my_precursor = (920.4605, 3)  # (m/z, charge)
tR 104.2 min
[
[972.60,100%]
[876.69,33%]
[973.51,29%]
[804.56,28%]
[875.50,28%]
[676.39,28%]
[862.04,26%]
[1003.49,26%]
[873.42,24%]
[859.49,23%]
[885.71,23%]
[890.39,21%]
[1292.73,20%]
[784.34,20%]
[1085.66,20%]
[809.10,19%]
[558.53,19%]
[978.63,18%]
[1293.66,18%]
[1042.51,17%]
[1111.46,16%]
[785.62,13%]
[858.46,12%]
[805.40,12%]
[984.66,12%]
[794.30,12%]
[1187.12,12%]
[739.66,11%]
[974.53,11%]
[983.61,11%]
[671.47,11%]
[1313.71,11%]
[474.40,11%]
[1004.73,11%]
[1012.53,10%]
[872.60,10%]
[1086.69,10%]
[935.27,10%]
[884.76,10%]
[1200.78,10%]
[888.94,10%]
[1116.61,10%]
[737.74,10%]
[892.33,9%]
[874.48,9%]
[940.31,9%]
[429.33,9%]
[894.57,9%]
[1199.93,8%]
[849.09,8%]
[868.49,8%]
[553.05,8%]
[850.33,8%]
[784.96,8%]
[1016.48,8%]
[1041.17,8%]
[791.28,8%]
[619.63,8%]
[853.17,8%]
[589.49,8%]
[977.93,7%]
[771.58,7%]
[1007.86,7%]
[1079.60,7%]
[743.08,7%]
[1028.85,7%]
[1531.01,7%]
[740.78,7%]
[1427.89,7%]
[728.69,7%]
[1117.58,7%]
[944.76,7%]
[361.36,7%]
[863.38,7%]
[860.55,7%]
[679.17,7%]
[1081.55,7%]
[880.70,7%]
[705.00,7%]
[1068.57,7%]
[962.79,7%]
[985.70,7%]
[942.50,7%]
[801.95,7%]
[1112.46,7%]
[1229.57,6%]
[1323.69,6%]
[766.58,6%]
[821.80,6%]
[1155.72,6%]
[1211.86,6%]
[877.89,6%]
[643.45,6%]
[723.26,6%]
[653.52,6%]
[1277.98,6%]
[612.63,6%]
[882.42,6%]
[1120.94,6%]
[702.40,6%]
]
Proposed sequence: AGQAEK[+43.0058]VFVPTDDELLQAQSDLWR (prob. 0.75); or [+43.0058]-AGQAEKVFVPTDDELLQAQSDLWR (prob. 0.10)
Same sequence; the site is what is uncertain.
Fragment ions, taking the likeliest candidate:
mz,ion
361.36,y2
474.40,y3
589.49,y4
676.39,y5
737.74,y12++
804.56,y6
805.40,y6 iso1
858.46,y7-NH3
875.50,y7
978.63,b18++
1003.49,y8
1042.51,b19++
1116.61,y9
1117.58,y9 iso1

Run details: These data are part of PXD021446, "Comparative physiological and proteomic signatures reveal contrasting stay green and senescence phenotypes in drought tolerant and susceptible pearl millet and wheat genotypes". The study covers Triticum aestivum and [Pennisetum] glaucum subsp. monodii. The enzyme used for digestion was trypsin. Instrument = LTQ Orbitrap Elite; fragmentation = CID. Fragment tolerance: 0.5 m/z.